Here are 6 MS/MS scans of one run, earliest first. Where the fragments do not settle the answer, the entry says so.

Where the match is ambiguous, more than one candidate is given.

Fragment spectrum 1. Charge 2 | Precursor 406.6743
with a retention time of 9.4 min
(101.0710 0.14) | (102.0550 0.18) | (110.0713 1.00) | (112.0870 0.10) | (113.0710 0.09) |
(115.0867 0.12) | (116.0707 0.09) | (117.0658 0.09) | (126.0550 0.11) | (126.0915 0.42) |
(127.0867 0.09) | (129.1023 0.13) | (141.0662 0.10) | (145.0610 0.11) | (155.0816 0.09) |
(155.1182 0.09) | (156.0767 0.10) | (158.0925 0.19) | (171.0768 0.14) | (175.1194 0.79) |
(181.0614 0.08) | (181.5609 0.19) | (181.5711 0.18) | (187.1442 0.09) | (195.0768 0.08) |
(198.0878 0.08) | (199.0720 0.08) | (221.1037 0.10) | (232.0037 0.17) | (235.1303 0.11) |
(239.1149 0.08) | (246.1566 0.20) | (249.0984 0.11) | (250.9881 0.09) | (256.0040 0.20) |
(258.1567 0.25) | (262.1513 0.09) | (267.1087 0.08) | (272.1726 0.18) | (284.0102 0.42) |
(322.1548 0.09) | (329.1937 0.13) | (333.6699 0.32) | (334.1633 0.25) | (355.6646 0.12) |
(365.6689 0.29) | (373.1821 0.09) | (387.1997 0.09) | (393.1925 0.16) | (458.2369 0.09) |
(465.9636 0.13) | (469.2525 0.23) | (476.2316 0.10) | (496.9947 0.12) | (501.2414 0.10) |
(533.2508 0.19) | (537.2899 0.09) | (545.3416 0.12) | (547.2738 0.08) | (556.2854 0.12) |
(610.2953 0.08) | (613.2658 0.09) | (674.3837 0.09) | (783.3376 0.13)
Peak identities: [(175.1194, "y1"), (246.1566, "y2"), (393.1925, "y3"), (158.0925, "y1-NH3"), (329.1937, "y3-CH4SO"), (476.2316, "y4-CH4SO"), (533.2508, "y5-CH4SO"), (198.0878, "b2-H2O"), (199.0720, "b2-NH3"), (101.0710, "a1"), (112.0870, "immonium R-NH3")]
Assignment: QSGM(ox)M(ox)AR
Probability: 0.95
Modified residues: oxidation on M4 and oxidation on M5
Error: +2.9 ppm
Matched intensity: 21%
Bond coverage: 3 of 6
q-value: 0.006
Protein match: Low specificity L-threonine aldolase (GLY1, P37303)
Protein positions: 246-252

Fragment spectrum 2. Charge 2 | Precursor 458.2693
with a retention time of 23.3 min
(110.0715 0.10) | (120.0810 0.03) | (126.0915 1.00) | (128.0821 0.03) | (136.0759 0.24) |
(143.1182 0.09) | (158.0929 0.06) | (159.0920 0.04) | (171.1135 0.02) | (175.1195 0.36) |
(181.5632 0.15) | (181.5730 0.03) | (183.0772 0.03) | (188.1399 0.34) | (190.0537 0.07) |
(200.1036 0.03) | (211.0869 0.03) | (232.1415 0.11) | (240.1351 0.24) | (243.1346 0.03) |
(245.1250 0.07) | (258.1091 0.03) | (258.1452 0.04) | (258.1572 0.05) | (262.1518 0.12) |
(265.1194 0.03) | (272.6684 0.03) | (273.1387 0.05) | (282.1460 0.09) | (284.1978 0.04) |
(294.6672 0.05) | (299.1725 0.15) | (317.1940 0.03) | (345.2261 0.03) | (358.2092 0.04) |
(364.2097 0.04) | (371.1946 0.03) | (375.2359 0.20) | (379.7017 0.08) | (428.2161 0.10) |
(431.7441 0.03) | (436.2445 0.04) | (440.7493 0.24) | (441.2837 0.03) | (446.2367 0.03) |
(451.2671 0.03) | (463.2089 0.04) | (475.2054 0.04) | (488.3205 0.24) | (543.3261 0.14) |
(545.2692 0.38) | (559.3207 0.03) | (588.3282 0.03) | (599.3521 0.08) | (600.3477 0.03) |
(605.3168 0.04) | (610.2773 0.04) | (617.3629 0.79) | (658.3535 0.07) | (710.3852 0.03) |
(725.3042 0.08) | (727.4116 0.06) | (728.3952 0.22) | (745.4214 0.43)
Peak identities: [(175.1195, "y1"), (262.1518, "y2"), (375.2359, "y3"), (488.3205, "y4"), (617.3629, "y5"), (745.4214, "y6"), (299.1725, "b2"), (428.2161, "b3"), (158.0929, "y1-NH3"), (245.1250, "y2-NH3"), (358.2092, "y3-NH3"), (599.3521, "y5-H2O"), (727.4116, "y6-H2O"), (728.3952, "y6-NH3"), (364.2097, "y6-H2O(2+)"), (282.1460, "b2-NH3"), (143.1182, "a1"), (243.1346, "internal-EI"), (258.1091, "internal-QE"), (371.1946, "internal-QEI"), (126.0915, "immonium K(ac)-NH3")]
Assignment: K(ac)QEILSR
Probability: 0.98
Modified residues: acetylation on K1
Error: +6.0 ppm
Matched intensity: 57%
Bond coverage: 6 of 6
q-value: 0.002

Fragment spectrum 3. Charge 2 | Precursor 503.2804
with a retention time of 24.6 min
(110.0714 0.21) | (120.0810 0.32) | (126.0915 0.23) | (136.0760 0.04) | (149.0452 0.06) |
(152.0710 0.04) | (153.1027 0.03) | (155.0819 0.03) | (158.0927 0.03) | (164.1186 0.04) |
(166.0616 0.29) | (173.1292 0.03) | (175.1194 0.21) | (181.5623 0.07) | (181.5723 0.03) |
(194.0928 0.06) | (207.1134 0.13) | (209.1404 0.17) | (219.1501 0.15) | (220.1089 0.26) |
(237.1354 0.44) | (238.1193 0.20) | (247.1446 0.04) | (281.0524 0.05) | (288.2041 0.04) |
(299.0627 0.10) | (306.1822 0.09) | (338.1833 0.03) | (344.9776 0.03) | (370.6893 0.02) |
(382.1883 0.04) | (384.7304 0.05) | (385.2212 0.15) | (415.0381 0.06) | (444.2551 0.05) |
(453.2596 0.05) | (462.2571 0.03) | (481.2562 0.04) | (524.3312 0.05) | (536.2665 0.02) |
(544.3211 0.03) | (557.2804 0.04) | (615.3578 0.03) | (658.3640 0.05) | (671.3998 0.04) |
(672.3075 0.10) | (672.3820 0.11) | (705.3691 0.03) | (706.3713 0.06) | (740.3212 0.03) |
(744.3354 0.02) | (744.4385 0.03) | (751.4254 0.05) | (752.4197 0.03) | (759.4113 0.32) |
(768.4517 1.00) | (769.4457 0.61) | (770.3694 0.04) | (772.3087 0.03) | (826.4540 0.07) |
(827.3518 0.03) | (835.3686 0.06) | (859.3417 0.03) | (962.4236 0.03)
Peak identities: [(175.1194, "y1"), (288.2041, "y2"), (544.3211, "y4"), (658.3640, "y5"), (759.4113, "y6"), (247.1446, "b2"), (158.0927, "y1-NH3"), (219.1501, "a2"), (120.0810, "immonium F")]
Assignment: FVTNQQLR
Probability: 0.99
Modified residues: none
Error: +5.9 ppm
Matched intensity: 17%
Bond coverage: 5 of 7
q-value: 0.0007
Protein match: Zinc finger protein FZF1 (FZF1, P32805)
Protein positions: 81-88

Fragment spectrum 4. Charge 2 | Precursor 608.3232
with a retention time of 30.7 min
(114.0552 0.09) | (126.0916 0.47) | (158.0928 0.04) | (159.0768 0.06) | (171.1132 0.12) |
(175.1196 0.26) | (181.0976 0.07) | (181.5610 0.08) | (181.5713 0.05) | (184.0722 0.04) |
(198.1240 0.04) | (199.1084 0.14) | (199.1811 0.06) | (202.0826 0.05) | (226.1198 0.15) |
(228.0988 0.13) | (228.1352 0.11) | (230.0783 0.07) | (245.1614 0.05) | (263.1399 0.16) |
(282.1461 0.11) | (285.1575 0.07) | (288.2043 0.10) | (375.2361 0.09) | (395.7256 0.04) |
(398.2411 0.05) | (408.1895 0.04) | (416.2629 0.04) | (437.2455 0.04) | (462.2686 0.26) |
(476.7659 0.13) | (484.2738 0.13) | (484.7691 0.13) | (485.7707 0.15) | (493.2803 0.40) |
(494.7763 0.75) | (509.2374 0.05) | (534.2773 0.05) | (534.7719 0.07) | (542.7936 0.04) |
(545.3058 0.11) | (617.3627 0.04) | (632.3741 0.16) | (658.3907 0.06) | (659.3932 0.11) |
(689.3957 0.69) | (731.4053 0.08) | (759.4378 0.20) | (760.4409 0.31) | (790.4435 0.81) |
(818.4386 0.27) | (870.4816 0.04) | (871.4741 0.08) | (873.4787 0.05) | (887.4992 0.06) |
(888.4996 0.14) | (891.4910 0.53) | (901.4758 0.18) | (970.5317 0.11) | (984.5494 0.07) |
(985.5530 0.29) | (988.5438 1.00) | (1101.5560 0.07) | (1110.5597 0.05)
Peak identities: [(175.1196, "y1"), (288.2043, "y2"), (375.2361, "y3"), (462.2686, "y4"), (632.3741, "y5"), (689.3957, "y6"), (790.4435, "y7"), (395.7256, "y7(2+)"), (891.4910, "y8"), (988.5438, "y9"), (494.7763, "y9(2+)"), (114.0552, "b1"), (228.0988, "b2"), (158.0928, "y1-NH3"), (873.4787, "y8-H2O"), (437.2455, "y8-H2O(2+)"), (970.5317, "y9-H2O"), (485.7707, "y9-H2O(2+)"), (542.7936, "y10-H2O(2+)"), (408.1895, "b4-H2O"), (509.2374, "b5-H2O"), (159.0768, "internal-TG"), (171.1132, "internal-PT-CO"), (181.0976, "internal-PT-H2O"), (199.1084, "internal-PT"), (228.1352, "internal-GK(ac)"), (126.0916, "immonium K(ac)-NH3")]
Assignment: (ac)-ANPTTGK(ac)SSIR
Probability: 0.99
Modified residues: acetylation on the N-terminus and acetylation on K7
Error: +5.2 ppm
Matched intensity: 61%
Bond coverage: 10 of 10
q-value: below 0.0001
Protein match: Choline-phosphate cytidylyltransferase (PCT1, P13259)
Protein positions: 2-12

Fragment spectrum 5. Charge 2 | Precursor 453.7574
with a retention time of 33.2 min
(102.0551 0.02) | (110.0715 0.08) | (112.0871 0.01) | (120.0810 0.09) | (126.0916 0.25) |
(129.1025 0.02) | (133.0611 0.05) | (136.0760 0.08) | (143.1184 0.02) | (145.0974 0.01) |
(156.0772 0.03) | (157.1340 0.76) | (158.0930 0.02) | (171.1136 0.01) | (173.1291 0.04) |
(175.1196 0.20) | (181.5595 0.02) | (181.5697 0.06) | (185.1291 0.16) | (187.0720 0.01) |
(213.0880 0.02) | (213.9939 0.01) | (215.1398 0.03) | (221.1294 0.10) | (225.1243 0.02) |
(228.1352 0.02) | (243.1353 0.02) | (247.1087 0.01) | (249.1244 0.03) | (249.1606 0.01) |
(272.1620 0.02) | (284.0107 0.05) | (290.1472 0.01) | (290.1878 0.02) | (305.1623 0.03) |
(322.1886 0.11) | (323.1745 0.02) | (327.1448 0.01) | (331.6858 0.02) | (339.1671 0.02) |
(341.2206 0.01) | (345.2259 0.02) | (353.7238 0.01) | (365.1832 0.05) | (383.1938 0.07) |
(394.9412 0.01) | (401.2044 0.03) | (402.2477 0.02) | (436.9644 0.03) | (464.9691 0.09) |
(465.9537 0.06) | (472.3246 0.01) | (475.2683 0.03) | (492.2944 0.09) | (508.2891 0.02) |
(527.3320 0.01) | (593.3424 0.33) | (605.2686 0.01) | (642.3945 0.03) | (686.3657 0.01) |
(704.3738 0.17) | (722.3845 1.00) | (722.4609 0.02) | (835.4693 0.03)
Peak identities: [(175.1196, "y1"), (322.1886, "y2"), (492.2944, "y3"), (593.3424, "y4"), (722.3845, "y5"), (835.4693, "y6"), (185.1291, "b2"), (158.0930, "y1-NH3"), (305.1623, "y2-NH3"), (475.2683, "y3-NH3"), (704.3738, "y5-H2O"), (157.1340, "a2"), (215.1398, "internal-IE-CO"), (225.1243, "internal-IE-H2O"), (243.1353, "internal-IE"), (272.1620, "internal-TK(ac)"), (383.1938, "internal-ETK(ac)-H2O"), (401.2044, "internal-ETK(ac)"), (102.0551, "immonium E"), (112.0871, "immonium R-NH3"), (120.0810, "immonium F"), (126.0916, "immonium K(ac)-NH3"), (143.1184, "immonium K(ac)")]
Assignment: AIETK(ac)FR
Probability: 0.99
Modified residues: acetylation on K5
Error: +3.5 ppm
Matched intensity: 74%
Bond coverage: 6 of 6
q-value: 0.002
Protein match: Dolichyl-phosphate-mannose--protein mannosyltransferase 5 (PMT5, P52867)
Protein positions: 459-465

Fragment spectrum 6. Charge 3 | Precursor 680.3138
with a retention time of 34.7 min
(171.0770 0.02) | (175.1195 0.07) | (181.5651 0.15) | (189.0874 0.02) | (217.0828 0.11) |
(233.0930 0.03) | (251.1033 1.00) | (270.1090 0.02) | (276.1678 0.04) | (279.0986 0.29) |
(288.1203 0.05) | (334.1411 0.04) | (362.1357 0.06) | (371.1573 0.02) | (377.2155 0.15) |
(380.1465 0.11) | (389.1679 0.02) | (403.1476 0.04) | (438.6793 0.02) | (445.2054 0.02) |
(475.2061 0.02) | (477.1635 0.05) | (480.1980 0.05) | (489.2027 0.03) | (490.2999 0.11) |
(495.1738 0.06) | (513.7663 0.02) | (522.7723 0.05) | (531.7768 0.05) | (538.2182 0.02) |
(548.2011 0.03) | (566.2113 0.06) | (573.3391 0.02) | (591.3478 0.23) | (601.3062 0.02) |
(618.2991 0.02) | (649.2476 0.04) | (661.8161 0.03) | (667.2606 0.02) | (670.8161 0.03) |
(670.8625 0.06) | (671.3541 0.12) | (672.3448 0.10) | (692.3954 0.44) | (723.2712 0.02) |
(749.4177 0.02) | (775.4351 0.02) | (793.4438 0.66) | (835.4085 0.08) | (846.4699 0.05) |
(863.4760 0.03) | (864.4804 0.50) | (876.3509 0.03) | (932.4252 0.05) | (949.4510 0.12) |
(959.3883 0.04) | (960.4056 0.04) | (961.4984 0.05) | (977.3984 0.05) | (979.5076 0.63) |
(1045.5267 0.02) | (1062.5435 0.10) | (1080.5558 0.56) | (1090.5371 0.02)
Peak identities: [(445.2054, "y4"), (601.3062, "y5"), (672.3448, "y6"), (835.4085, "y7"), (949.4510, "y8"), (1062.5435, "y9"), (531.7768, "y9(2+)"), (876.3509, "b6"), (438.6793, "b6(2+)"), (977.3984, "b7"), (489.2027, "b7(2+)"), (932.4252, "y8-NH3"), (959.3883, "b7-H2O"), (480.1980, "b7-H2O(2+)")]
Assignment: TC(cam)FHC(cam)K(ac)TLNYARPQSN
Probability: 0.45
Close rivals: (ac)-TC(cam)FHC(cam)KTLNYARPQSN - 0.40
Positional isomers that this scan does not fully resolve.
Protein match: 3-hydroxyanthranilate 3,4-dioxygenase (BNA1, P47096)
Protein positions: 162-177
Likely interfering peptide: DYTDATTTLTTR (2+, m/z 679.83): y1 175.1195, y2 276.1678, b2 279.0986, y3 377.2155, b3 380.1465, y4 490.2999, b4 495.1738, b5 566.2113, y5 591.3478, b6 667.2606, y6 692.3954, y7 793.4438, y8 864.4804, y9 979.5076, y10 1080.5558

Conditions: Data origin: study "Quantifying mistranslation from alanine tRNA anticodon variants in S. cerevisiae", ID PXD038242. organism=Saccharomyces cerevisiae. The enzyme used for digestion was trypsin. Instrument = Orbitrap Eclipse; fragmentation = HCD.